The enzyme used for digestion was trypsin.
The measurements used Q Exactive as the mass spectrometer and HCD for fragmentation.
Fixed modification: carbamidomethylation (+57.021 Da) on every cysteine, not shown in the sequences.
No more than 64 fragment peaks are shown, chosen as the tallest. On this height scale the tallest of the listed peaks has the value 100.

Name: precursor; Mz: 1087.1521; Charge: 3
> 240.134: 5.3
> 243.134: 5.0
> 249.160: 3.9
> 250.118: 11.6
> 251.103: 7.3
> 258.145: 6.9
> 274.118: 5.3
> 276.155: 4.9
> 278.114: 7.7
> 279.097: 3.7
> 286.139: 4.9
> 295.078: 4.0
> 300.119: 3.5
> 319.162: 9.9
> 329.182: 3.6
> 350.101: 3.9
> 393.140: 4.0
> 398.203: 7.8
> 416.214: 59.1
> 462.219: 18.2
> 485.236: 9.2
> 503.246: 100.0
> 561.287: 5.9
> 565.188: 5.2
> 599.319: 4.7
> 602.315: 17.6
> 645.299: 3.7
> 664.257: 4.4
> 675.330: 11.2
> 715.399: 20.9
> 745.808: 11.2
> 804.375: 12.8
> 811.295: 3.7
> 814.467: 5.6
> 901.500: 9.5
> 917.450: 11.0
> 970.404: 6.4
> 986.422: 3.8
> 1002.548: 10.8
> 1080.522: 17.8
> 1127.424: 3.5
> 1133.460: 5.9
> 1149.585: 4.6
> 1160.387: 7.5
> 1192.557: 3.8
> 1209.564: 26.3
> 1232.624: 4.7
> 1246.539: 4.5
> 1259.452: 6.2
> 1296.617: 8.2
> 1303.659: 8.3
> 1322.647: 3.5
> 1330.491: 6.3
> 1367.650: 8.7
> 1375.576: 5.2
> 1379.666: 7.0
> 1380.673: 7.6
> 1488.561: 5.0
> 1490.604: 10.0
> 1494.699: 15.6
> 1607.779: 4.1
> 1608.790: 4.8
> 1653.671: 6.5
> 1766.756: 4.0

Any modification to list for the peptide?
Yes, it has oxidation on M10.

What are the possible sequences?
YSLGSHPDEM[Oxidation]IEDYLNGIEYLENVGEEK - high

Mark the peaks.
1209.564 (y10), 462.219 (y4), 1080.522 (y9), 804.375 (y7), 675.330 (y6), 745.808 (b13++), 917.450 (y8), 1490.604 (b13), 1380.673 (y12 13C), 251.103 (b2), 1379.666 (y12), 258.145 (y2-H2O), 1653.671 (b14), 1133.460 (b10), 561.287 (y5), 1375.576 (b12), 286.139 (internal-VGE), 276.155 (y2), 1246.539 (b11), 1766.756 (b15), 986.422 (b9), 645.299 (b6), 1322.647 (y11)

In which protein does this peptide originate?
DUF1911 domain-containing protein (Cthe_1196, A3DEP9, Acetivibrio thermocellus), residues 70 to 97 (shared; other genes: 1).

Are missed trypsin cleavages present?
None.

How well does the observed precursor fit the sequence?
The error is -6.3 ppm, given a calculated m/z of 1087.1590.

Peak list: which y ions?
y2, y4, y5, y6, y7, y8, y9, y10, y11 and y12.